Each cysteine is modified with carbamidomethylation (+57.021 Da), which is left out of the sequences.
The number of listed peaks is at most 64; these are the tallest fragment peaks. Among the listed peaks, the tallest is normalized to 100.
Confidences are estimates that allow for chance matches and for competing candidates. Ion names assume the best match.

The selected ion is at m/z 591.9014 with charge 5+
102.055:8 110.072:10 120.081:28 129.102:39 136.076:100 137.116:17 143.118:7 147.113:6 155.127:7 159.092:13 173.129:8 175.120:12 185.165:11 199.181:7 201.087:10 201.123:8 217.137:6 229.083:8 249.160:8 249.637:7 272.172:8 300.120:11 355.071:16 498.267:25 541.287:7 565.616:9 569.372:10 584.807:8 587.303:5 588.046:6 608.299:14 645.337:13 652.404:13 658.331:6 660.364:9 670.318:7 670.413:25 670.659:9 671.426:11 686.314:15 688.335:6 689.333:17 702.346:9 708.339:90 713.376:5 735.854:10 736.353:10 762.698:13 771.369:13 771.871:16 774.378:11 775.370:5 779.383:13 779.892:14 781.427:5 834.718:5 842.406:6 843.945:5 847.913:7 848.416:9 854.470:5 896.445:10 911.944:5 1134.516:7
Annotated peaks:
175.120  y1
781.427  y6
896.445  y7
541.287  y9^2+
584.807  y10^2+
658.331  y11^2+
779.383  y15^2+
847.913  y16^2+
565.616  y16^3+
911.944  y18^2+
608.299  y18^3+
670.318  y19^3+
689.333  y20^3+
708.339  y21^3+
762.698  y22^3+
834.718  y24^3+
569.372  b5
670.413  b6
1134.516  y22-H2O^2+
652.404  b6-H2O
587.303  b11-NH3^2+
110.072  immonium H
120.081  immonium F
136.076  immonium Y
159.092  immonium W
670.659  y19^3+ iso1
779.892  y15^2+ iso1
848.416  y16^2+ iso1
Sequence: KIIVDTYGGWGAHGGGAFSGKDYTKVDR
Confidence: very high
Formula: C133H199N37O40
Calculated mass: 2954.4675 Da
Precursor mass error: +1.1 ppm
Share of listed intensity explained: 56%

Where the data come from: Species of origin: Homo sapiens. Sample details: material: FFPE prostate tissue; extract: whole cell protein extract; method: super-SILAC spike-in, SAX fractionation, Q Exactive. Cleaved with trypsin. Fragmentation technique: HCD.